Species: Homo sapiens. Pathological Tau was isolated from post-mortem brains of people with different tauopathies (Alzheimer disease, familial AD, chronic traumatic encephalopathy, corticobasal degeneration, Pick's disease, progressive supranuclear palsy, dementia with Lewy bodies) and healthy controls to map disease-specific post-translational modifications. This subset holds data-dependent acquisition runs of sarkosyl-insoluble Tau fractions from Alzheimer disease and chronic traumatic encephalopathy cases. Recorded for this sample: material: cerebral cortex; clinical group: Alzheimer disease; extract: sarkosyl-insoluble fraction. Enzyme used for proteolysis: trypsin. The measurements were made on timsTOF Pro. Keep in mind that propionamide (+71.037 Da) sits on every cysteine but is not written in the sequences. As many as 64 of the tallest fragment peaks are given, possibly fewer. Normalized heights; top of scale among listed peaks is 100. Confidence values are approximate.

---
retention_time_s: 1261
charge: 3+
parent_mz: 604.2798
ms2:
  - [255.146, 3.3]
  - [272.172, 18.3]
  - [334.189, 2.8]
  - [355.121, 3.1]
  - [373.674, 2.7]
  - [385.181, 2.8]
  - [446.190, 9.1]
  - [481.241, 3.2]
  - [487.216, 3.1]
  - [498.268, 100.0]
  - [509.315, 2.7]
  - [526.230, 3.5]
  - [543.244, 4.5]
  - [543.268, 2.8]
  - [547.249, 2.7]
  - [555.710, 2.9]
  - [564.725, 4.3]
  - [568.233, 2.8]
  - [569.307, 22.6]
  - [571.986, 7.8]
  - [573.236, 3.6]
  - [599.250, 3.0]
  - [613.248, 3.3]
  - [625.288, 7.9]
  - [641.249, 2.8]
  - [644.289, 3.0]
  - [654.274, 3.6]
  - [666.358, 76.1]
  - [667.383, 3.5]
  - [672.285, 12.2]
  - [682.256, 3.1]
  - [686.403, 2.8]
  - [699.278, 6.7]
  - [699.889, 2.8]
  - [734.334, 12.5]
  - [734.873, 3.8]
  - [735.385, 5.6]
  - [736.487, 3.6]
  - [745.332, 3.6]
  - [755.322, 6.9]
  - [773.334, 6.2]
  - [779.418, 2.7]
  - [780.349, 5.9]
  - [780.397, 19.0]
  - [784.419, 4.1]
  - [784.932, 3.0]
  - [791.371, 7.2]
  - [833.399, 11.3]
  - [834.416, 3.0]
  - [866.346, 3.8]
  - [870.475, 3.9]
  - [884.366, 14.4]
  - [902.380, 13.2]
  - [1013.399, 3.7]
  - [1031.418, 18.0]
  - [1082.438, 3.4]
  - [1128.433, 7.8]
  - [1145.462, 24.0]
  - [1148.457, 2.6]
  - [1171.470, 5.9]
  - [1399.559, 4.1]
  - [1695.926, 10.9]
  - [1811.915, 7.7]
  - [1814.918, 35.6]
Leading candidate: DKDSPETEENPAPEPR [99%]
Mods: none
Calculated monoisotopic mass: 1809.8017 Da
Backbone bonds with an ion: 10 of 15
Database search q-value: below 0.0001
Organism: Homo sapiens
Residues whose order the peaks leave open: D1-S4, P13-E14, P15-R16
Marked peaks: 255.15 (y2-NH3) | 272.17 (y2) | 446.19 (b4) | 481.24 (y4-NH3) | 498.27 (y4) | 543.24 (b5) | 564.73 (b10-NH3^2) | 569.31 (y5) | 573.24 (b10^2) | 613.25 (b11-NH3^2) | 644.29 (a6) | 654.27 (b6-H2O) | 666.36 (y6) | 672.29 (b6) | 755.32 (b7-H2O) | 773.33 (b7) | 780.40 (y7) | 884.37 (b8-H2O) | 902.38 (b8) | 1013.40 (b9-H2O) | 1031.42 (b9) | 1128.43 (b10-NH3) | 1145.46 (b10)